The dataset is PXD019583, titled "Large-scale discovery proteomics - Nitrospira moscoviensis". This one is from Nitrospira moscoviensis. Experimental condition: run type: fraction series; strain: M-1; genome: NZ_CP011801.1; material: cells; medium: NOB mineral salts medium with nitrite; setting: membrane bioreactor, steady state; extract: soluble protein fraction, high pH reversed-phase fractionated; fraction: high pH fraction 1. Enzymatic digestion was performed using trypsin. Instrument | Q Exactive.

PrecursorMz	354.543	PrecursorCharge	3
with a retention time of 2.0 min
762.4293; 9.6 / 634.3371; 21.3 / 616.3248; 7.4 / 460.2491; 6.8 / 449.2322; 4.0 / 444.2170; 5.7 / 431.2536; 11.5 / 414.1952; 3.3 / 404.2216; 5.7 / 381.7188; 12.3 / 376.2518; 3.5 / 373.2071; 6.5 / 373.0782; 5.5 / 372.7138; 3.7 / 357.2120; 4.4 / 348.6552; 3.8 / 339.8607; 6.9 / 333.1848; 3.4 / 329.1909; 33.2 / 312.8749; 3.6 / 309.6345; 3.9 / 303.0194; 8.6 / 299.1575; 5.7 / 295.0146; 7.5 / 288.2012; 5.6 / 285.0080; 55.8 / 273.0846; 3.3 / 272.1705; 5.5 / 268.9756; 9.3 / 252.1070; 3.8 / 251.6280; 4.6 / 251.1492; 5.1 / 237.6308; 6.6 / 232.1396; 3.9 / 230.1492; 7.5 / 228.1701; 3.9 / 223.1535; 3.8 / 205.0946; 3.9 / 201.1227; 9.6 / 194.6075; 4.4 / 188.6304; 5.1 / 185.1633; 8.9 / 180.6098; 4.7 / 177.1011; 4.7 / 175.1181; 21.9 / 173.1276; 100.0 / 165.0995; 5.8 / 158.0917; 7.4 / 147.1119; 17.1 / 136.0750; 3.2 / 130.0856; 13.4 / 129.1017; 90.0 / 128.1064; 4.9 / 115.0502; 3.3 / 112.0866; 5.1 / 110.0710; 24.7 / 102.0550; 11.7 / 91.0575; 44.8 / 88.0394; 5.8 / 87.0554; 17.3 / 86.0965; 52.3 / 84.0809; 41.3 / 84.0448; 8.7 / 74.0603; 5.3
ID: SLVKEETKK (very high, 99%)
Modified residues: none
Elemental formula: C46H84N12O16
Bond coverage: 5 of 8
Protein: Pyruvate, phosphate dikinase (ppdK, A0A0K2GF53)
Protein positions: 190-198
Residues whose order the peaks leave open: S1-L2, T7-K8
Peaks accounted for:
a2: 173.1276
y1-H2O: 129.1017
L/I immonium: 86.0965
K-NH3 immonium: 84.0809
y5: 634.3371
y1: 147.1119
y1-NH3: 130.0856
y6++: 381.7188
E immonium: 102.0550
y7++: 431.2536
b2: 201.1227
y6: 762.4293
E-H2O immonium: 84.0448
y5-H2O: 616.3248
y6-NH3++: 373.2071
y1++: 74.0603
y3++: 188.6304
internal-VKE: 357.2120
y6-H2O++: 372.7138
y3: 376.2518